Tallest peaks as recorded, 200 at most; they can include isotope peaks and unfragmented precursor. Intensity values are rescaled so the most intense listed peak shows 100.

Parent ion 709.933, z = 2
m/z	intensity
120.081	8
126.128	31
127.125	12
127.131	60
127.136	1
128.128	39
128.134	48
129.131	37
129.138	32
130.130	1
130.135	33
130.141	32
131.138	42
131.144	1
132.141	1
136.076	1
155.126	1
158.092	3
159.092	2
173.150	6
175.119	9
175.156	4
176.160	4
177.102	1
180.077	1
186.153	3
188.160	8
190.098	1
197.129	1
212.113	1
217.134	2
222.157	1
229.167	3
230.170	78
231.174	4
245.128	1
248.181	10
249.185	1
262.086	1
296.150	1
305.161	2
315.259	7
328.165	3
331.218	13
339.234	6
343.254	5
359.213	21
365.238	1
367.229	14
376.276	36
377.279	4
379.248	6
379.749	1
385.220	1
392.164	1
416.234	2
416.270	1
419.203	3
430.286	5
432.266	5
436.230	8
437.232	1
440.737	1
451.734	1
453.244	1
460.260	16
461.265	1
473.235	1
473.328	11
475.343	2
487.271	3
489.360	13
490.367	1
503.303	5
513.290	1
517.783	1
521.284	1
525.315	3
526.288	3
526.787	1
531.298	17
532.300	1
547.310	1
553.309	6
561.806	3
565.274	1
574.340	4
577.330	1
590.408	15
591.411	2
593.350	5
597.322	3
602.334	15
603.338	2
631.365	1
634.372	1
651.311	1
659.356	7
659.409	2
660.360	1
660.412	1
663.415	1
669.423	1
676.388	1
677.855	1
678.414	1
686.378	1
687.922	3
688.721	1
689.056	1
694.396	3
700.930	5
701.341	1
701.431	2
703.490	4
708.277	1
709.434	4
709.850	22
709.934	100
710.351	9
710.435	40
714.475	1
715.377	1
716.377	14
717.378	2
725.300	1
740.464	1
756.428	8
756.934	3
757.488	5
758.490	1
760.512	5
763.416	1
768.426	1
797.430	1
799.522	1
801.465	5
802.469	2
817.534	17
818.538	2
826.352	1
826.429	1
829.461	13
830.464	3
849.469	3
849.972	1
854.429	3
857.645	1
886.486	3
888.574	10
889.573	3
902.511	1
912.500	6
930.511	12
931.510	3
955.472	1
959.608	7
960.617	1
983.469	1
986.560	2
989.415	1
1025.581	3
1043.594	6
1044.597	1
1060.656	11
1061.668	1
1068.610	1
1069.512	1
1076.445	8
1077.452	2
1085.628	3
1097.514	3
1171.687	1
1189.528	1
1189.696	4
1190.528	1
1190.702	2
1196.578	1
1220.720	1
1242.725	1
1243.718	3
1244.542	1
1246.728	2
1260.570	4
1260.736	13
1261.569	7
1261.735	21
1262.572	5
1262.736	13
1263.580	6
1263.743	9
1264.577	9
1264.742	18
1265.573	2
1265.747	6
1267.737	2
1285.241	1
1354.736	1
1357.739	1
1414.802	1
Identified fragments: 376.28 y1; 489.36 y2; 590.41 y3; 703.49 y4; 760.51 y5; 817.53 y6; 888.57 y7; 959.61 y8; 1060.66 y9; 359.21 b1; 460.26 b2; 531.30 b3; 602.33 b4; 659.36 b5; 716.38 b6; 829.46 b7; 930.51 b8; 1043.59 b9; 799.52 y6-H2O; 513.29 b3-H2O; 912.50 b8-H2O; 1025.58 b9-H2O; 331.22 a1; 432.27 a2; 503.30 a3; 574.34 a4; 631.37 a5; 801.47 a7; 902.51 a8; 700.93 prec-H2O++; 709.93 prec++; 230.17 whole tag; 126.13 tag reporter; 127.13 tag reporter; 127.13 tag reporter; 127.14 tag reporter; 128.13 tag reporter; 128.13 tag reporter; 129.13 tag reporter; 129.14 tag reporter; 130.13 tag reporter; 130.14 tag reporter; 130.14 tag reporter; 131.14 tag reporter; 131.14 tag reporter; 132.14 tag reporter isotope; 231.17 whole tag isotope; 377.28 y1 isotope; 461.27 b2 isotope; 490.37 y2 isotope; 532.30 b3 isotope; 591.41 y3 isotope; 603.34 b4 isotope; 660.36 b5 isotope; 701.43 prec-H2O++ isotope; 710.44 prec++ isotope; 717.38 b6 isotope; 802.47 a7 isotope; 818.54 y6 isotope; 830.46 b7 isotope; 889.57 y7 isotope; 931.51 b8 isotope; 960.62 y8 isotope; 1044.60 b9 isotope; 1061.67 y9 isotope
ID: (+229.16)-ETAAGGLTLK(+229.16)
Confidence: very high
Close rivals: none close
Monoisotopic mass: 1417.8546 Da | Matched intensity: 68% | Cleavages seen: 9 of 9 | Taxon: Homo sapiens

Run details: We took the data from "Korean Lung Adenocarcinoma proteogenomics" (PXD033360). Sample from Homo sapiens. Sample details: material: lung tissue; clinical group: never-smoker lung adenocarcinoma without EGFR or ALK alteration; extract: tryptic peptides, high-pH reversed-phase fraction, global proteome; fraction: 21. Proteolytic enzyme: trypsin. Mass spectrometer: Q Exactive. Fragmentation method: HCD.